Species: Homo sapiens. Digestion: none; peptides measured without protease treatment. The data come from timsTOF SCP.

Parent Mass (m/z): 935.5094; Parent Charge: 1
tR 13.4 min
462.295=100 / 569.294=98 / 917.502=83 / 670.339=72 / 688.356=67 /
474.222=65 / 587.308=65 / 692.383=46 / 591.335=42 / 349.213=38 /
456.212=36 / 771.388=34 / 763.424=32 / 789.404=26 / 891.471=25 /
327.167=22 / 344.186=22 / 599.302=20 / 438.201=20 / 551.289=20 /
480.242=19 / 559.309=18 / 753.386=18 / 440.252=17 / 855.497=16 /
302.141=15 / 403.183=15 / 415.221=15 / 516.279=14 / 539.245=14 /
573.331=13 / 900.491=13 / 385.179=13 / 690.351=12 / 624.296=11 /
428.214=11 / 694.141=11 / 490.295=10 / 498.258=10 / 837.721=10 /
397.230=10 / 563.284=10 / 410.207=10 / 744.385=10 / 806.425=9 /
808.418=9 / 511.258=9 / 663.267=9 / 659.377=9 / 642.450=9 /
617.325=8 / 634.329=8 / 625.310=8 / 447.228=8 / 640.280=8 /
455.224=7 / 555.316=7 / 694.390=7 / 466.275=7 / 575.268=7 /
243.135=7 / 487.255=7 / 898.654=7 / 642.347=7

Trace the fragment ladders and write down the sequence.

Neutral precursor mass: 934.502 Da, from m/z 935.5094 at charge 1+.

From the C-terminus, the y series, with water plus one proton (19.018) as its origin:
y? 349.213: +330.195 = a stretch that the mass alone does not identify
y? 462.295: +113.082 = L/I
y? 591.335: +129.040 = E
y? 692.383: +101.048 = T
y? 763.424: +71.041 = A
Final y -> MH+: 172.09 = maybe A + T; order not shown

b series (read from the N-terminus; start 1.007, a proton):
b? 474.222: +473.215 = a stretch that the mass alone does not identify
b? 587.308: +113.086 = L/I
b? 688.356: +101.048 = T
b? 789.404: +101.048 = T
Last b ion to whole peptide (MH+, less water): 128.09 = K

Combined: <172.09>ATELTTK. These steps give only the mass of each gap. Leu and Ile weigh the same, so both are written L.

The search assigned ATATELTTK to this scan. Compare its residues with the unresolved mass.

172.09 Da is AT, whose residues add up to 172.085.
The peptide's calculated mass is 934.497 Da.

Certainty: 99%
Peak identities: y4 (462.295) | b6-H2O (569.294) | precursor-H2O (917.502) | b7-H2O (670.339) | b7 (688.356) | b5 (474.222) | b6 (587.308) | y6 (692.383) | y5 (591.335) | y3 (349.213) | b5-H2O (456.212) | b8-H2O (771.388) | y7 (763.424) | b8 (789.404) | b4-H2O (327.167) | int. TEL (344.186) | a6 (559.309) | int. ATE (302.141) | int. TATE (403.183) | int. ATEL (415.221) | y5-H2O (573.331) | int. EL (243.135)